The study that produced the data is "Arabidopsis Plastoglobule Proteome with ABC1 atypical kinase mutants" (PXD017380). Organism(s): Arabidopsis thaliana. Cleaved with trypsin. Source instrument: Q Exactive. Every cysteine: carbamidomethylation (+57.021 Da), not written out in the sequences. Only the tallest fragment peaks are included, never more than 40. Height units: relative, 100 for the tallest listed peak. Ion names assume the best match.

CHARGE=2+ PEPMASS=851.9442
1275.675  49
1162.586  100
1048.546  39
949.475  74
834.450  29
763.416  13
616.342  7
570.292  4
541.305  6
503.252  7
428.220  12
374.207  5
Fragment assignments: y4 503.252, y5 +L 616.342, y6 +F 763.416, y7 +A 834.450, y8 +D 949.475, y9 +V 1048.546, y10 +N 1162.586, y11 +L 1275.675, b4 428.220, b5 +L 541.305
Proposed sequence: IADQLNVDAFLEQAR
Reliability: 0.99
Runners-up: nothing close
PTMs: none
Share of listed intensity explained: 97%
Bonds covered: 8 of 14
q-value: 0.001
Order not shown by the fragments: I1-Q4, E12-R15